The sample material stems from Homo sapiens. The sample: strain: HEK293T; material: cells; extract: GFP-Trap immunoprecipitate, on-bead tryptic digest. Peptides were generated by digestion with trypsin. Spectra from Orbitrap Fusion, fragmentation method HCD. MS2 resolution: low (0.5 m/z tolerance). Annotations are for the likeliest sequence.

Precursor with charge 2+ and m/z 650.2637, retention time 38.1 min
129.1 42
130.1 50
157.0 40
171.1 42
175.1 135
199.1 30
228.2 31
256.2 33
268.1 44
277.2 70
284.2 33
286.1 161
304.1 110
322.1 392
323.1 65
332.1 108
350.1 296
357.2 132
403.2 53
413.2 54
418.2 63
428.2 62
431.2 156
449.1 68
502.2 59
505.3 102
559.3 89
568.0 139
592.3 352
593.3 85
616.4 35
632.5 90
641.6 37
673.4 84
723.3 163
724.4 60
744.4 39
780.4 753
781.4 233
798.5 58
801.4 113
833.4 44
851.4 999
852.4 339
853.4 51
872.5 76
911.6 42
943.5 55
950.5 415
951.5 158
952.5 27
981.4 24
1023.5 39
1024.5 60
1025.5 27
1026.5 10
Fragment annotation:
175.1 → y1
304.1 → y2
851.4 → y7
449.1 → b4
780.4 → b7
157.0 → y1-H2O
286.1 → y2-H2O
502.2 → y4-H2O
833.4 → y7-H2O
431.2 → b4-H2O
781.4 → b7 isotope
852.4 → y7 isotope
Candidates, best first: {"(+42.01)-M(+15.99)ATSSM(+15.99)PESER": "high, 90%"}
Modified residues: acetylation on the N-terminus, oxidation on M1 and oxidation on M6 | Formula: C49H82N14O23S2 | Mass error: +0.8 ppm | Matched intensity: 43% | Taxon: Homo sapiens | Precursor neutral mass: 1298.513 Da | Residues the ladder does not order: M1-S4, S5-P7, E8-S9